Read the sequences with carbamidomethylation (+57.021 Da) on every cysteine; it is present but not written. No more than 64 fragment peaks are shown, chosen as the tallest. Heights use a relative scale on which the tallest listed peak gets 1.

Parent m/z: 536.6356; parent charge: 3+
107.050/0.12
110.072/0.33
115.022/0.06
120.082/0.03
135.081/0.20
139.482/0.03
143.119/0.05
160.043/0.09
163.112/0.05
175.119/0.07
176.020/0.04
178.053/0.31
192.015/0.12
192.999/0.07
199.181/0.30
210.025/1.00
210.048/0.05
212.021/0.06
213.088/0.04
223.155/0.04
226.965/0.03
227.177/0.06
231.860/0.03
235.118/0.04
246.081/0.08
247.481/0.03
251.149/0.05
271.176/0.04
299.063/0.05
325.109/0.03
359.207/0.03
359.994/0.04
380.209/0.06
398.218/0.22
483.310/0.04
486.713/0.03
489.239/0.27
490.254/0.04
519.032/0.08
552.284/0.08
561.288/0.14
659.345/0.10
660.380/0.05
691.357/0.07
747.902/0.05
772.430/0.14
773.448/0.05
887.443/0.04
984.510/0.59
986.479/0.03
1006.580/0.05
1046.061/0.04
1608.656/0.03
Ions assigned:
ion	m/z
y1 +R	175.119
y5	489.239
y7 +GI	659.345
y8 +L	772.430
y9 +D	887.443
y10 +P	984.510
y11^2 +H	561.288
y13^2 +FL	691.357
y14^2 +I	747.902
b2 +II	227.177
b9	1006.580
y11-H2O^2	552.284
a2	199.181
FLH internal	398.218
immonium H	110.072
immonium F	120.082
Candidates:
1. IIFLHPDLGIGGAER - 98%
Modified residues: none | Elemental formula: C74H118N20O20 | Monoisotopic mass: 1606.8831 Da | Precursor error: +1.1 ppm | Share of listed intensity explained: 44% | Backbone bonds with an ion: 10 of 14 | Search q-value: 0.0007

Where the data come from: The digest was prepared with trypsin. Acquisition: HCD on Q Exactive.